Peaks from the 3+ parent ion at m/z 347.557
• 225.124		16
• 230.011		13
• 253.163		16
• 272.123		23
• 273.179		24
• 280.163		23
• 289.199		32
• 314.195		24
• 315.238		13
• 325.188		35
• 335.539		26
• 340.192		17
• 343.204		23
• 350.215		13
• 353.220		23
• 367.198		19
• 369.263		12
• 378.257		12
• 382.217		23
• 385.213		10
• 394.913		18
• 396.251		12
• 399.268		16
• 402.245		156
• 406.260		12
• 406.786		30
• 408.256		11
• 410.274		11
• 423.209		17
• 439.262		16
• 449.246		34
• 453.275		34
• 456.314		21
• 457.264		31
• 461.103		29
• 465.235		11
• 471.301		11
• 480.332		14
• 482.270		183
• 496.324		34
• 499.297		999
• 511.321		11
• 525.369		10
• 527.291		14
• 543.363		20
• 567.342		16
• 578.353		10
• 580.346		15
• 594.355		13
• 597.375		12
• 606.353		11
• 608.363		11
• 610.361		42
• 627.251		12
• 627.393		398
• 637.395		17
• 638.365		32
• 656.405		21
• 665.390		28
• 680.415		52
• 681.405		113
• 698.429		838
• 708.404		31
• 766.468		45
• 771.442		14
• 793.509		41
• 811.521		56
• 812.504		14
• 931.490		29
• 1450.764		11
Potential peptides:
1. KTLAKPNIR	0.99
Modifications: none | Molecular formula: C46H85N15O12 | Monoisotopic mass: 1039.6502 Da | Matched intensity: 69% | Cleavages seen: 5 of 8 | From protein: Trifunctional enzyme subunit beta, mitochondrial (HADHB, P55084) | Position in protein: 44-52 | Species: Homo sapiens | Neutral mass: 1039.649 Da | Order not shown by the fragments: K1-T2, N7-R9
Matched peaks:
315.238: a3
325.188: internal-PNI
402.245: y3
406.260: y7++
410.274: internal-LAKP
482.270: y4-NH3
499.297: y4
610.361: y5-NH3
627.393: y5
681.405: y6-NH3
698.429: y6

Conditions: Taxon: Homo sapiens. Experimental condition: material: esophageal biopsy. Proteins were subjected to digestion with trypsin. Instrument for these spectra: timsTOF Pro 2.